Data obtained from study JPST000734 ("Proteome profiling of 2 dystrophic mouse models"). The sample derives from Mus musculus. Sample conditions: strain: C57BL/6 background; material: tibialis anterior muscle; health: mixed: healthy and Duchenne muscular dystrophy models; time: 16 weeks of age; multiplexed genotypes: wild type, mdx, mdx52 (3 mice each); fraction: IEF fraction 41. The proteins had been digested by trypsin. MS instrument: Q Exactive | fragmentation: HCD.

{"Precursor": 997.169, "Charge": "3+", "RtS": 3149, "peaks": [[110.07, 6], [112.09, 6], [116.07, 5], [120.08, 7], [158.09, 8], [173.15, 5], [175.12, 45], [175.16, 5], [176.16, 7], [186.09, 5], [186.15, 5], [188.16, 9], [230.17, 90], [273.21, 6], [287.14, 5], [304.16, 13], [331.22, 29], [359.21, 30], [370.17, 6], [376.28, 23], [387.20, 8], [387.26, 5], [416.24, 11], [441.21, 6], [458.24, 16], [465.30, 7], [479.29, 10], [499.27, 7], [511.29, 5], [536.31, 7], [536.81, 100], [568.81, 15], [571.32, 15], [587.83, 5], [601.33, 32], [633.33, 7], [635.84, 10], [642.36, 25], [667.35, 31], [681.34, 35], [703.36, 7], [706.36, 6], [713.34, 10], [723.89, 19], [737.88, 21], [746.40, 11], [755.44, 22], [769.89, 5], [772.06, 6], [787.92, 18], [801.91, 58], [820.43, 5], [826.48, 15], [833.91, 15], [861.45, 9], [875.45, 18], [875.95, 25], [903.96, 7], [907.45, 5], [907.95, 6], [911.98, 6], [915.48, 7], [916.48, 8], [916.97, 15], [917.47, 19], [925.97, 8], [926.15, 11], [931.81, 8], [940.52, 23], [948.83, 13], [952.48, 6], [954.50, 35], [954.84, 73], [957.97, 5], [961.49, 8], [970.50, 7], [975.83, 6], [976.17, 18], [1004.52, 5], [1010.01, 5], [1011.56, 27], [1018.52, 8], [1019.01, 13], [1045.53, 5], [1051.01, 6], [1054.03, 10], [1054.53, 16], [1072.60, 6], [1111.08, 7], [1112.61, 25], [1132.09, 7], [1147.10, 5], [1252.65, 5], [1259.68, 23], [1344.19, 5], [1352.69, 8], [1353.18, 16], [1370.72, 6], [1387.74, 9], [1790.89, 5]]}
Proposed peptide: (tmt)-EGM(ox)TK(tmt)DEC(cam)LQFTANALALAM(ox)ER
Est. probability: 99%
Not ruled out: nothing close
PTMs: a TMT 6/10/11-plex tag on the N-terminus, oxidation on M3, a TMT 6/10/11-plex tag on K5, carbamidomethylation on C8 and oxidation on M20 | Chemical formula: C120[13C]8H211N31[15N]2O42S3 | Calculated mass: 2988.4761 Da | Matched intensity: 39% | Protein: Proteasome subunit beta type-6 (Psmb6, Q60692) | Residues: 178-199 | Organism: Mus musculus | Observed mass: 2988.485 Da | Order taken from the database: M3-K5, N14-L16, A17-M20
Assignments: 230.17: intact tag | 175.12: y1 | 359.21: b1 | 331.22: a1 | 1011.56: y10-CH4SO | 1112.61: y11-CH4SO | 642.36: y6-CH4SO | 940.52: y9-CH4SO | 1259.68: y12-CH4SO | 755.44: y7-CH4SO | 976.17: precursor-CH4SO^3+ M+1 | 458.24: y4-CH4SO | 571.32: y5-CH4SO | 826.48: y8-CH4SO | 833.91: b10^2+ | 568.81: b6^2+ | 304.16: y2 | 416.24: b2 | 713.34: b8^2+ | 1387.74: y13-CH4SO | 158.09: y1-NH3 | 387.20: y3-CH4SO | 633.33: b7^2+ | 120.08: immonium F | 499.27: b3-CH4SO | 907.95: b11^2+ M+1 | 975.83: precursor-CH4SO^3+ | 112.09: immonium R-NH3 | 706.36: y6 | 1004.52: y9 | 287.14: y2-NH3 | 769.89: b9^2+ | 957.97: b12^2+ | 907.45: b11^2+ | 511.29: b5^2+